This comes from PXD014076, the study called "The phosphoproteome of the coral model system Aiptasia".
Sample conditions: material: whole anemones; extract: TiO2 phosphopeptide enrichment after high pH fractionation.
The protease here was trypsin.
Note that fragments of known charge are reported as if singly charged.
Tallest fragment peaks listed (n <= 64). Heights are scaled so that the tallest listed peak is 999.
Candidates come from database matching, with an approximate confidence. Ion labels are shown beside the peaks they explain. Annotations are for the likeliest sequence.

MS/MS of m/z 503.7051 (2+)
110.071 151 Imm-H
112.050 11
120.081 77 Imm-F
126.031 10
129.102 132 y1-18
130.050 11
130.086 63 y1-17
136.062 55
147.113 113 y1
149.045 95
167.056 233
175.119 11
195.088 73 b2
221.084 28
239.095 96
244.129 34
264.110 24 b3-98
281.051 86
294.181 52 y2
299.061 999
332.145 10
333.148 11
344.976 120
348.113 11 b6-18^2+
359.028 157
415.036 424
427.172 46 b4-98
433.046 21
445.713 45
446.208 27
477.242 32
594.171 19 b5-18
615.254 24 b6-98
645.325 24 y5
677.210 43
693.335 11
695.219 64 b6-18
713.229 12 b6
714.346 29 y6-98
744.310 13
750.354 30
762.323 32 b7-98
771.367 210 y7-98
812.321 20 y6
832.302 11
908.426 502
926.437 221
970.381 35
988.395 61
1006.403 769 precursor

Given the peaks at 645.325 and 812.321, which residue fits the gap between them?
It works out to 166.996, which fits serine (S) with phosphorylation (residue mass 166.998).

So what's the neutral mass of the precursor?
1005.396 Da = 2 × (m/z − 1.00728).

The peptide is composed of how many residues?
Length: 8 residues.

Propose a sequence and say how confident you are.
HGS(ph)YSTFK
Posterior probability: 99%

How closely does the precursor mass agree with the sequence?
The calculated value is m/z 503.7051, and the resulting error is -0.1 ppm.

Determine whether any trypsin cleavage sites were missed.
The peptide contains none.

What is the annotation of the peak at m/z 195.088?
The m/z 195.088 peak is b2, meaning the first 2 residues (HG), charge 1+.

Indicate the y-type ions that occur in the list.
y1, y2, y5 and y6.